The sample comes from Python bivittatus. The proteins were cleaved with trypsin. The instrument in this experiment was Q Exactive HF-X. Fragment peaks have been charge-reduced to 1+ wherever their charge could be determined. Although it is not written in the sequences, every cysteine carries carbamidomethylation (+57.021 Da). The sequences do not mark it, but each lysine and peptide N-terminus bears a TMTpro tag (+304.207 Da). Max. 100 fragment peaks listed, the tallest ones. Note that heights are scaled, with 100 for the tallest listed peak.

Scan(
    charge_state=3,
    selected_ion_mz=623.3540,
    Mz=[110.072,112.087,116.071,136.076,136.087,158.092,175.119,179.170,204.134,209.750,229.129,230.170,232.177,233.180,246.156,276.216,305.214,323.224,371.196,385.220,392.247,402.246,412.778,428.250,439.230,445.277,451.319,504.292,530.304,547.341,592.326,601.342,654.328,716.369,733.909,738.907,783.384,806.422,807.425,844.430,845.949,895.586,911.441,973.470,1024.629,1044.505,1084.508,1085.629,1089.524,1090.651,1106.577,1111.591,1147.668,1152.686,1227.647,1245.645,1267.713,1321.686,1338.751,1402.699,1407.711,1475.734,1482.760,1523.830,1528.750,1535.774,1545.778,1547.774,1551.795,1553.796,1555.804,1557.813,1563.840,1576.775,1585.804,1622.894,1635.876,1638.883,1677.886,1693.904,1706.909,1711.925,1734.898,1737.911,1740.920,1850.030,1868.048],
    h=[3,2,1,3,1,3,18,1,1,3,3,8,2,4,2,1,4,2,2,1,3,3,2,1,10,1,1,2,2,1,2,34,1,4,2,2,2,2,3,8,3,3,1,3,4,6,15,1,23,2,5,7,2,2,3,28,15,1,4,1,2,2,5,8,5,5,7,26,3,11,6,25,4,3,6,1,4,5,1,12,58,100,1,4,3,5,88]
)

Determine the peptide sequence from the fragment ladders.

From precursor m/z 623.3540 and charge 3+, the neutral mass comes to 1867.040 Da.

From a start of water plus a proton (19.018), the y ions read from the C-terminal end:
y1 175.119: +156.101 = R
y2 246.156: +71.037 = A
y? 402.246: +156.090 = tentatively R, or G + V, order unknown
y? 530.304: +128.058 = Q
y? 601.342: +71.038 = A
y? 716.369: +115.027 = D
y? 844.430: +128.061 = Q
y? 973.470: +129.040 = E
y? 1044.505: +71.035 = A
Last y -> MH+ (whole peptide): 823.54 = tentatively K(+304.21) + S, after taking off the terminal +304.21, order unknown

b ladder (N-terminus first), start = proton (1.007):
b1 392.247: +391.240 = S with the terminal +304.21
b3 895.586: +503.339 = tentatively A + K(+304.21), order unknown
b4 1024.629: +129.043 = E
b5 1152.686: +128.057 = Q
b6 1267.713: +115.027 = D
b7 1338.751: +71.038 = A
b9 1523.830: +185.079 = tentatively A + N, or G + Q, order unknown
b10 1622.894: +99.064 = V
End of the b ladder to MH+ - H2O: 227.14 = tentatively A + R, or L/I + N, or Q + V, order unknown

From b 392.247, y 1044.505 and the neutral mass: 432.30 = K(+304.21)
From b 1523.830, y 402.246 and the neutral mass: 57.02 = G

The match is the peptide SKAEQDAQGVAR. Its calculated mass is 1867.041 Da.

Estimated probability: 99%
Peaks accounted for: 112.09 (imm(R-17)), 158.09 (y(1)-17), 175.12 (y(1)), 229.13 (y(2)-17), 246.16 (y(2)), 305.21 (tag ion), 385.22 (y(4)-17), 392.25 (b(1)), 402.25 (y(4)), 412.78 (b(2)^2), 530.30 (y(5)), 601.34 (y(6)), 716.37 (y(7)), 733.91 (b(8)^2), 738.91 (y(11)^2), 844.43 (y(8)), 895.59 (b(3)), 973.47 (y(9)), 1024.63 (b(4)), 1044.51 (y(10)), 1152.69 (b(5)), 1267.71 (b(6)), 1338.75 (b(7)), 1523.83 (b(9)), 1622.89 (b(10)), 1868.05 (precursor)